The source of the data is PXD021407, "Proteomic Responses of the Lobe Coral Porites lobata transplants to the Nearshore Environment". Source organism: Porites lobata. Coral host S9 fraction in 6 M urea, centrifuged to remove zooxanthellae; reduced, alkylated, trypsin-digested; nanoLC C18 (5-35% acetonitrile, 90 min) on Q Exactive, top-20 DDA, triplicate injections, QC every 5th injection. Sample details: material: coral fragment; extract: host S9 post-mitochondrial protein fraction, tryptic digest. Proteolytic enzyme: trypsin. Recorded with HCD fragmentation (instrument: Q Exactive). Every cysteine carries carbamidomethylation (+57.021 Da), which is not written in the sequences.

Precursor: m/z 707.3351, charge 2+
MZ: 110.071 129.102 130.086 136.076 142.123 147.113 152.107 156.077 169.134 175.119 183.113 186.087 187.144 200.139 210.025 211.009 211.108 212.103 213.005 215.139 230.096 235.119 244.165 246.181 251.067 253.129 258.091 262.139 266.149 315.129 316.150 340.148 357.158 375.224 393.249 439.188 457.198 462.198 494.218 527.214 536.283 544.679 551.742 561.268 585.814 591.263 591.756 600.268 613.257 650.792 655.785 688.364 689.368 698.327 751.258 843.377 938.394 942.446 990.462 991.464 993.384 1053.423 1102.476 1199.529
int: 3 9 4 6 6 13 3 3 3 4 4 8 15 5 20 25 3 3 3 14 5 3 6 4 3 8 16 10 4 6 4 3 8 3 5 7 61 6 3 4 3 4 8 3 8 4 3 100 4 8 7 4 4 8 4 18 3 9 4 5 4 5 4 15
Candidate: LTPCVHGNCIDK (confidence 0.99)
Modified residues: only the fixed ones; Monoisotopic mass: 1412.6541 Da; Precursor mass error: +1.1 ppm; Intensity explained: 50%; Cleavages seen: 8 of 11; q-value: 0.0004; Protein match: Sushi, von Willebrand factor type A, EGF and pentraxin domain-containing protein 1 (PLOB_00031177, A0ABN8MTQ9); Organism: Porites lobata; Measured neutral mass: 1412.656 Da
Assignments: imm. H (110.071); y1-H2O (129.102); y1-NH3 (130.086); y1 (147.113); a2 (187.144); b2 (215.139); int(PC-CO) (230.096); int(PC) (258.091); y2 (262.139); int(PCV) (357.158); y3 (375.224); int(PCVH) (494.218); y9^2 (551.742); y10-H2O^2 (591.263); y10-NH3^2 (591.756); y10^2 (600.268); y11^2 (650.792); prec-H2O^2 (698.327); y7 (843.377); y8 (942.446); y9 (1102.476); y10 (1199.529)